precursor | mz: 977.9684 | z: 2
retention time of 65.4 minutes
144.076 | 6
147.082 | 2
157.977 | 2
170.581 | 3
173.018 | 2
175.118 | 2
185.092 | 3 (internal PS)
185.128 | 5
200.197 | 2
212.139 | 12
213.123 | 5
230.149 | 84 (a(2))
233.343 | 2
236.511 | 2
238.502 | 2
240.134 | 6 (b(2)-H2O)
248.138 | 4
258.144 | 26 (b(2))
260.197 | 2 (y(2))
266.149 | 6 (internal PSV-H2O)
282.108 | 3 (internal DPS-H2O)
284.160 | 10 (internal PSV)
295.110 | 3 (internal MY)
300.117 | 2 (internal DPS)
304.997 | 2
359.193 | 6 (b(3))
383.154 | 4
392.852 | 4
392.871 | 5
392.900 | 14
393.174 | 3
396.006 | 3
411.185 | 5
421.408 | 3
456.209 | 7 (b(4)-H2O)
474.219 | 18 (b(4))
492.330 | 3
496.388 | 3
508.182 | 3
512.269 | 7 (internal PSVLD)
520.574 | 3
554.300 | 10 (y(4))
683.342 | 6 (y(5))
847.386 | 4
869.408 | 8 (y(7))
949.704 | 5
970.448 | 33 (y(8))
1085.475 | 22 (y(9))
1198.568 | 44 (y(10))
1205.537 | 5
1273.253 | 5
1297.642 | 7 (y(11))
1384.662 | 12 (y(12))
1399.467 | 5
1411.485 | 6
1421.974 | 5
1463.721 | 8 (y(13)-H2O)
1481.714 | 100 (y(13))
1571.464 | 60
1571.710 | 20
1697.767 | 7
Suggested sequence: (cam)-SLTDPSVLDTGEEMYIK (70%); alternatively anything else (30%)

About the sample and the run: Sample organism: Schistosoma mansoni. The sample: material: esophageal fragment of adult worm; time: adult, 45 days after mouse infection. The proteins had been digested by trypsin. Instrument | Q Exactive HF.